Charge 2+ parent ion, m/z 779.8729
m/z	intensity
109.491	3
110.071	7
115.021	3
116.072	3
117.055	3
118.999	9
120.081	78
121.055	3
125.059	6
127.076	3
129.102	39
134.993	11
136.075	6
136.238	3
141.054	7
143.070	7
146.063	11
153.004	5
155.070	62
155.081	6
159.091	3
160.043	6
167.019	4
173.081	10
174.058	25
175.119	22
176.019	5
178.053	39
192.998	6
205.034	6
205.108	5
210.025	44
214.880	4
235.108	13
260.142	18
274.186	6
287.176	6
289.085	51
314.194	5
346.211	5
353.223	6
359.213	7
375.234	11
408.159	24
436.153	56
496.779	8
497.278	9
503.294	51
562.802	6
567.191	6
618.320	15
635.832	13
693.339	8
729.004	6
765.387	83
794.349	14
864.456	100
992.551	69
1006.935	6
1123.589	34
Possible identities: {"(ac)-MDFMKVFDQTVR": "confident"}
Molecular formula: C69H107N17O20S2
Theoretical neutral mass: 1557.7320 Da
Explained intensity: 66%
Observed mass: 1557.731 Da
Residues the ladder does not order: none
Labelled peaks:
120.081  Imm-F
146.063  a1+
174.058  b1+
175.119  y1+
260.142  internal-MK
274.186  y2+
289.085  b2+
359.213  internal-MKV
375.234  y3+
408.159  a3+
436.153  b3+
496.779  y8++
497.278  y8++ 13C
503.294  y4+
567.191  b4+
618.320  y5+
635.832  y10++
693.339  y11++
765.387  y6+
794.349  b6+
864.456  y7+
992.551  y8+
1123.589  y9+

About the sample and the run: The sample is from Arabidopsis thaliana. Conditions of this sample: strain: Col-0; material: seedlings; time: 2 weeks old. Cleaved with trypsin. MS2 spectra: HCD, acquired on Q Exactive.